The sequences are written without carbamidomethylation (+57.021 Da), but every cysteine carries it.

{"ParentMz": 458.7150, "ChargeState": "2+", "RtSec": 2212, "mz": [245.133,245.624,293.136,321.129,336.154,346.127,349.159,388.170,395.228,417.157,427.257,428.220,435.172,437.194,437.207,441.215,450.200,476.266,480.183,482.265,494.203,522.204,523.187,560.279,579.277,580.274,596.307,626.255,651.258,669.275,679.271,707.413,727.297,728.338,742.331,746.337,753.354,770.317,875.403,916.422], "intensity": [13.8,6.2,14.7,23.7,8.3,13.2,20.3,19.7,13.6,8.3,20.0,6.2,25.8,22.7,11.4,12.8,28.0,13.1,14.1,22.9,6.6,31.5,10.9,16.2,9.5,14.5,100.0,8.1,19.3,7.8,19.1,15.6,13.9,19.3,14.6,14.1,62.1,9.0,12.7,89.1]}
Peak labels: 395.228 -> y3; 482.265 -> y4; 596.307 -> y5; 321.129 -> b2; 435.172 -> b3; 522.204 -> b4; 669.275 -> b5; 770.317 -> b6; 579.277 -> y5-NH3; 417.157 -> b3-H2O; 651.258 -> b5-H2O; 293.136 -> a2; 742.331 -> a6; 450.200 -> p-NH3++; 916.422 -> p
Suggested sequence: [Delta:H(2)C(2)]-YMNSFTK (medium)

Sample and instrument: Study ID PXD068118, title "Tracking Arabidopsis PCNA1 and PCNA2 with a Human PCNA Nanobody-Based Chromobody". The sample was obtained from Arabidopsis thaliana. Sample details: material: flower buds; genotype: pPCNA1-PCNA1-TagRFP expressing; treatment: pull-down with RFP-Trap; extract: formaldehyde cross-linked RFP-Trap immunoprecipitate. Proteins were subjected to digestion with trypsin. Data were collected on timsTOF Pro 2.